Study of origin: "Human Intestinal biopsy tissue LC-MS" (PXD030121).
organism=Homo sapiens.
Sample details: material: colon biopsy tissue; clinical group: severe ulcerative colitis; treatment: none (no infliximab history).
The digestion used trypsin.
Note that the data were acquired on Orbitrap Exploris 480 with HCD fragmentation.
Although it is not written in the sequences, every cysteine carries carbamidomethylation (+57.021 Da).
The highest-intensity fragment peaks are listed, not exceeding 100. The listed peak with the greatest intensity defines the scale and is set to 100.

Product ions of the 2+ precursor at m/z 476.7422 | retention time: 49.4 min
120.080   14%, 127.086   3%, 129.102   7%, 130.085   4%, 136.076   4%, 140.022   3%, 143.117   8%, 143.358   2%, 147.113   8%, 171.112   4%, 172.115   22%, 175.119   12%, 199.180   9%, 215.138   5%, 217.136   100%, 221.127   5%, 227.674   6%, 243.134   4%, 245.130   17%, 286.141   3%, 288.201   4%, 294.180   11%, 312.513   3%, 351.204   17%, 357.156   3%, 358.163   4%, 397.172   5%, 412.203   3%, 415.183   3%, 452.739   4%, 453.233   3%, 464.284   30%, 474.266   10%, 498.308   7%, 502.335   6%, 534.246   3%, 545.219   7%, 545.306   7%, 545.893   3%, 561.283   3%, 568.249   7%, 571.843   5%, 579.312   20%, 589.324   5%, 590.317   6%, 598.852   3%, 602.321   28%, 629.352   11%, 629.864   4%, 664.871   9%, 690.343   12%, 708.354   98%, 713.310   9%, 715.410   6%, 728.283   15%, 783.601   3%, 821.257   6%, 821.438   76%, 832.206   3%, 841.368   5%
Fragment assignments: y1 +K = 147.11, y2 +F = 294.18, y3 +G = 351.20, y4 +L = 464.28, y5 +D = 579.31, y6 +E = 708.35, y7 +L = 821.44, b2 +ML = 245.13, y1-H2O = 129.10, y1-NH3 = 130.09, y6-H2O = 690.34, a2 = 217.14, internal LG-CO = 143.12, internal LG = 171.11, internal LE-CO = 215.14, internal LE = 243.13, internal DLG = 286.14, internal LED = 358.16, internal EDLG = 415.18, immonium F = 120.08
Best match: MLEDLGFK
Estimated confidence: firm
PTMs: none | Error: -3.9 ppm | Bonds covered: 7 of 7 | Species: Homo sapiens | Measured neutral mass: 951.470 Da | Residues the ladder does not order: none